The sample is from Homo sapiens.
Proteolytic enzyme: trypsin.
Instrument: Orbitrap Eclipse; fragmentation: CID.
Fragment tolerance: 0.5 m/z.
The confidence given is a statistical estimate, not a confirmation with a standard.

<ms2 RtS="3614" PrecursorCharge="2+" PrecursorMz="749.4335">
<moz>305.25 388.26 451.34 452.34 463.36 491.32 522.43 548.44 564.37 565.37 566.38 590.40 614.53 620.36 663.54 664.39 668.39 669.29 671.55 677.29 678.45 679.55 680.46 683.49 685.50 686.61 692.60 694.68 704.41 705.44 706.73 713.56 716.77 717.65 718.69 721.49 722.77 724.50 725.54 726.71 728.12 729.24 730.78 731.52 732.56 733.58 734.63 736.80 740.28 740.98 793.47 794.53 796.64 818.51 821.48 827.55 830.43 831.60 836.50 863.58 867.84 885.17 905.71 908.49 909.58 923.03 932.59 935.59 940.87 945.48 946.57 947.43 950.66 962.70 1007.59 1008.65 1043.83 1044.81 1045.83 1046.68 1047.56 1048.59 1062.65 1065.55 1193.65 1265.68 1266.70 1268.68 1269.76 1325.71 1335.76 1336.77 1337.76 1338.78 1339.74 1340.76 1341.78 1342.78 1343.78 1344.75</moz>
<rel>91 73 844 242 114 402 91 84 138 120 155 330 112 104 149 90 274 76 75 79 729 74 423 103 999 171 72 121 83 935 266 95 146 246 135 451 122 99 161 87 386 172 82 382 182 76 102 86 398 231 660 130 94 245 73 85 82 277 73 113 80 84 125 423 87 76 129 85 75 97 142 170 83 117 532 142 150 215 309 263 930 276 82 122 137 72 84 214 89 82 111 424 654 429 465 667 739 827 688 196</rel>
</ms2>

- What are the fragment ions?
  451.34: y1
566.38: y2
680.46: y3
793.47: y4
908.49: y5
1007.59: y6
491.32: b1
590.40: b2
705.44: b3
818.51: b4
932.59: b5
1047.56: b6
388.26: y4-18^2
463.36: a1
677.29: a3
740.28: precursor-18^2
452.34: y1 13C
794.53: y4 13C
909.58: y5 13C
1008.65: y6 13C
1048.59: b6 13C

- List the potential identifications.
  (tmtpro)-WVDINDK(tmtpro)
P(correct): 99%
Alternatives: n/a

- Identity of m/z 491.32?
  That's b1 at m/z 491.32, in other words the first residue (W), charge 1+.

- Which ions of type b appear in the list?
  b1, b2, b3, b4, b5 and b6.